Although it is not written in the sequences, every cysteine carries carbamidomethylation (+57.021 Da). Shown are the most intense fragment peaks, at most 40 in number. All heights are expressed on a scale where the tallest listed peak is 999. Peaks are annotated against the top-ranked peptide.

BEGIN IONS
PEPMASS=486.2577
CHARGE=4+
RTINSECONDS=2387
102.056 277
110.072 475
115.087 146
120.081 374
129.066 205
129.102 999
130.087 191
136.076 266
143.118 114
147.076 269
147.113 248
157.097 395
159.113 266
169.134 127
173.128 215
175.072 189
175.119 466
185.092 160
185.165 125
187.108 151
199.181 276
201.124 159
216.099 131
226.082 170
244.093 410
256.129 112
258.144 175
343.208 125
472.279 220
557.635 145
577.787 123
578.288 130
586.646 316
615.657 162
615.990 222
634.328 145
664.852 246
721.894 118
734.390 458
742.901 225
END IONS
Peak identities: 175.119 = y1 | 734.390 = y12-17^2+ | 157.097 = a2 | 586.646 = y15^3+ | 742.901 = y12^2+ | 615.990 = y16^3+ isotope | 615.657 = y16^3+ | 185.092 = b2 | 634.328 = y10-17^2+ | 557.635 = y14^3+ | 578.288 = y9-17^2+ isotope | 343.208 = y3 | 577.787 = y9-17^2+
Best candidate: PSSSVSLLCRPVCRPAR
How sure: 0.90
Molecular formula: C80H140N28O24S2
Theoretical neutral mass: 1941.0037 Da
Mass error: -1.0 ppm
Backbone bonds with an ion: 6 of 16
Taxon: Homo sapiens
Observed mass: 1941.002 Da

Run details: Taxonomy: Homo sapiens. Experimental condition: material: peripheral blood mononuclear cells; treatment: inflammatory stimulation; extract: nuclear proteins; method: Q Exactive LC-MS/MS. The sample was digested using trypsin. Spectra were acquired by HCD fragmentation.